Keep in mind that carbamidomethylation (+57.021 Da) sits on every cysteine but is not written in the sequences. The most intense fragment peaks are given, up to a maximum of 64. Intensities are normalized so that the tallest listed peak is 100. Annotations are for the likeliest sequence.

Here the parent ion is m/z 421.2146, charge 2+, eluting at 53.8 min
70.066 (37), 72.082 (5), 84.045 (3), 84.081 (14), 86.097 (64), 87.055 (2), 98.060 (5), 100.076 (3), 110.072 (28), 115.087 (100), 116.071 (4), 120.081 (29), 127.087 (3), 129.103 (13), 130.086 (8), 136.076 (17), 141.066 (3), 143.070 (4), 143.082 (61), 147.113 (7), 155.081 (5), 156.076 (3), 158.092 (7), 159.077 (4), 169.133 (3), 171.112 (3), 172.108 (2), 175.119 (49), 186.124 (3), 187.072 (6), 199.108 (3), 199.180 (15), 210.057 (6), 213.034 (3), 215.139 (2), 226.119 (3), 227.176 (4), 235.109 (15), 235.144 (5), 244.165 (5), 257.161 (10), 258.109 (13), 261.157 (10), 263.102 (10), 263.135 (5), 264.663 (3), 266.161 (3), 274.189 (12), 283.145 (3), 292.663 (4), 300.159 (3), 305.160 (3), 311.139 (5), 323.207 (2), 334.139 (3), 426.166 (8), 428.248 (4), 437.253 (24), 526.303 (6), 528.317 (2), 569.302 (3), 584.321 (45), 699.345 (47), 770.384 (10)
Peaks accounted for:
  175.119 y1 +R
  274.189 y2 +V
  437.253 y3 +Y
  584.321 y4 +F
  292.663 y4^2
  699.345 y5 +D
  770.384 y6 +A
  143.082 b2 +AA
  258.109 b3 +D
  158.092 y1-NH3
  257.161 y2-NH3
  115.087 a2
  159.077 internal-AD-CO
  187.072 internal-AD
  235.109 internal-DF-CO
  263.102 internal-DF
  283.145 internal-FY-CO
  311.139 internal-FY
  334.139 internal-ADF
  426.166 internal-DFY
  72.082 V immonium
  120.081 F immonium
  136.076 Y immonium
Match: AADFYVR, 99%
Modifications: none | Chemical formula: C39H56N10O11 | Calculated mass: 840.4130 Da | Error: +2.0 ppm | Bonds covered: 6 of 6 | Protein's organism: Caenorhabditis elegans | Measured neutral mass: 840.415 Da | Stretches of unproven order: none

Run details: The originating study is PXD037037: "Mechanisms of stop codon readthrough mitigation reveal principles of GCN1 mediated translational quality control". Species in the dataset: Caenorhabditis elegans and Homo sapiens. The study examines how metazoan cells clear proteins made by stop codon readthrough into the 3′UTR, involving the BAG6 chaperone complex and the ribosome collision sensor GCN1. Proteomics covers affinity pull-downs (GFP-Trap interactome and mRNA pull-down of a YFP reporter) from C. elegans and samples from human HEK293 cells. Protease used: trypsin. The instrument was Q Exactive HF, and the fragmentation method was HCD.